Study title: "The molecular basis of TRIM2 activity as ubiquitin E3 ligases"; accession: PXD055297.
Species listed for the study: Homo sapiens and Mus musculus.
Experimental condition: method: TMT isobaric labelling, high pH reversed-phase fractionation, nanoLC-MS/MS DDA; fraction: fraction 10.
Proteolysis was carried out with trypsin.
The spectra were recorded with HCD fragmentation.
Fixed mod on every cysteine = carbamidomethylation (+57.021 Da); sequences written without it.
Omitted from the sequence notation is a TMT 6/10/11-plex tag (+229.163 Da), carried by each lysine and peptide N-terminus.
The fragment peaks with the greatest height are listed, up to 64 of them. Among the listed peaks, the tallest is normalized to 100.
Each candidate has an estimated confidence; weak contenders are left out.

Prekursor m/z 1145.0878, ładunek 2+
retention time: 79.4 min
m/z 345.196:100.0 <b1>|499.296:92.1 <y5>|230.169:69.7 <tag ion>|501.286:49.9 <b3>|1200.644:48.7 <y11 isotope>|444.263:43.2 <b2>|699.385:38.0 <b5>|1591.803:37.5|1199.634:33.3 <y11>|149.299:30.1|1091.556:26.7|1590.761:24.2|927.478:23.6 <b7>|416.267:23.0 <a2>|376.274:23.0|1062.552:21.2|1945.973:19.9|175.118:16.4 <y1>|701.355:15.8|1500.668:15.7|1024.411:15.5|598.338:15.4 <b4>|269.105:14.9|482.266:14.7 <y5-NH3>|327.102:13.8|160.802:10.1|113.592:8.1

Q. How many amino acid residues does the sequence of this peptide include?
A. Peptide length = 19 residues.

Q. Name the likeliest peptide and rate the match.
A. DVGPTPMYPPTYLEPGIGR (99%)

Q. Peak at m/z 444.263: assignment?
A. The peak at m/z 444.263 is assigned to b2, which represents the first 2 residues (DV), charge 1+.